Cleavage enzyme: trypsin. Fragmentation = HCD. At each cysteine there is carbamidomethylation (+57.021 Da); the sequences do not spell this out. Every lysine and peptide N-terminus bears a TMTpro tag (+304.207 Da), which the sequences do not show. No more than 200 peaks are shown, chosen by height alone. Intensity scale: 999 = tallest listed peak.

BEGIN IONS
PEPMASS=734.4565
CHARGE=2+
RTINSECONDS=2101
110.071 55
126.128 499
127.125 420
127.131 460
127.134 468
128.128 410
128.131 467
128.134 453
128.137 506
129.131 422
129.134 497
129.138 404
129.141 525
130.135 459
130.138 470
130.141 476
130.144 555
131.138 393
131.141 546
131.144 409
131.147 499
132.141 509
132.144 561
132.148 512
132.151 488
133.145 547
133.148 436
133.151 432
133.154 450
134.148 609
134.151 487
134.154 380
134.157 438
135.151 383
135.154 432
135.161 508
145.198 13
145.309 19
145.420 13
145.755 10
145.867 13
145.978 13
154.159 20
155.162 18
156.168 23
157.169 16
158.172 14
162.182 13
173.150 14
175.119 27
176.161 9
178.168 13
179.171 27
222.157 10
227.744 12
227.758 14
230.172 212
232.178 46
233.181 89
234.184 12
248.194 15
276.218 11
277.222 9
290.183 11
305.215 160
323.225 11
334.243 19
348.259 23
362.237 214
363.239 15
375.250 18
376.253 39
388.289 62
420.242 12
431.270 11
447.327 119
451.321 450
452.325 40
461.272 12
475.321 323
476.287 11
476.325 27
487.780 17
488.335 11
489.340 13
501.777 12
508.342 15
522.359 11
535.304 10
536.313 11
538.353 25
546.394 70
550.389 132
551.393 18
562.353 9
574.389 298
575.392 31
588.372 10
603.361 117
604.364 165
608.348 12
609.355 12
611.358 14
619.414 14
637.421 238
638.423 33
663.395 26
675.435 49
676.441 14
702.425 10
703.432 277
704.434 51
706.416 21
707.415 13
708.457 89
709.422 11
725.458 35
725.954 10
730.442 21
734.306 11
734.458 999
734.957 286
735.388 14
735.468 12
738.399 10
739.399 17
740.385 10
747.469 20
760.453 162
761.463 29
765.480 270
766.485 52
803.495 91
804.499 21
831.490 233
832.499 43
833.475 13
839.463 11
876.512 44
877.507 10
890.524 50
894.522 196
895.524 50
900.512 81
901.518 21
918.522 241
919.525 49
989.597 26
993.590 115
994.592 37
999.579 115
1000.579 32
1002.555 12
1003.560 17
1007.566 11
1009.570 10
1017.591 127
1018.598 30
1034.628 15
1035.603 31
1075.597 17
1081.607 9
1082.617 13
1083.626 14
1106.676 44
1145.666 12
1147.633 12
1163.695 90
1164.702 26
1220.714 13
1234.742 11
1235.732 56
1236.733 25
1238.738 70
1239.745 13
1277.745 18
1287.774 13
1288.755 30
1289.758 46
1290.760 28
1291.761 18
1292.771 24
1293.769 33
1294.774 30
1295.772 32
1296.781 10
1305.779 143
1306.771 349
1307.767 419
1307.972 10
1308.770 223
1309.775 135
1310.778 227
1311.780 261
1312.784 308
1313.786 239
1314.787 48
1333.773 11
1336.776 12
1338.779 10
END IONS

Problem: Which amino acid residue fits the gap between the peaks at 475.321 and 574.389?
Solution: Gap: 99.068 | Match: valine (V) | Residue mass: 99.068

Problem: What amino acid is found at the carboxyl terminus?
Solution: Lysine [K].

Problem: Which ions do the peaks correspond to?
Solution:
- 451.321: y1 +K
- 550.389: y2 +V
- 637.421: y3 +S
- 708.457: y4 +A
- 765.480: y5 +G
- 894.522: y6 +E
- 993.590: y7 +V
- 1106.676: y8 +L
- 362.237: b1 +G
- 475.321: b2 +L
- 574.389: b3 +V
- 703.432: b4 +E
- 760.453: b5 +G
- 831.490: b6 +A
- 918.522: b7 +S
- 1017.591: b8 +V
- 619.414: y3-H2O
- 747.469: y5-H2O
- 876.512: y6-H2O
- 900.512: b7-H2O
- 999.579: b8-H2O
- 334.243: a1
- 447.327: a2
- 546.394: a3
- 675.435: a4
- 803.495: a6
- 890.524: a7
- 989.597: a8
- 734.458: p++
- 305.215: whole tag
- 126.128: reporter
- 127.125: reporter
- 127.131: reporter
- 127.134: reporter
- 128.128: reporter
- 128.131: reporter
- 128.134: reporter
- 128.137: reporter
- 129.131: reporter
- 129.134: reporter
- 129.138: reporter
- 129.141: reporter
- 130.135: reporter
- 130.138: reporter
- 130.141: reporter
- 130.144: reporter
- 131.138: reporter
- 131.141: reporter
- 131.144: reporter
- 131.147: reporter
- 132.141: reporter
- 132.144: reporter
- 132.148: reporter
- 132.151: reporter
- 133.145: reporter
- 133.148: reporter
- 133.151: reporter
- 133.154: reporter
- 134.148: reporter
- 134.151: reporter
- 134.154: reporter
- 134.157: reporter
- 135.151: reporter
- 135.154: reporter
- 135.161: reporter
- 363.239: b1 isotope
- 452.325: y1 isotope
- 476.325: b2 isotope
- 551.393: y2 isotope
- 575.392: b3 isotope
- 638.423: y3 isotope
- 676.441: a4 isotope
- 704.434: b4 isotope
- 734.957: p++ isotope
- 761.463: b5 isotope
- 766.485: y5 isotope
- 804.499: a6 isotope
- 832.499: b6 isotope
- 895.524: y6 isotope
- 901.518: b7-H2O isotope
- 919.525: b7 isotope
- 994.592: y7 isotope
- 1000.579: b8-H2O isotope
- 1018.598: b8 isotope

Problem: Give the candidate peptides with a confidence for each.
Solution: GLVEGASVK (confidence 0.99)

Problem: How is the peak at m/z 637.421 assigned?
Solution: The peak at m/z 637.421 is assigned to y3, which represents the last 3 residues (SVK), charge 1+.

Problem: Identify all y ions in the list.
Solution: y1, y2, y3, y4, y5, y6, y7 and y8.

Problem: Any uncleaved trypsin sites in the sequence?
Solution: The peptide contains none.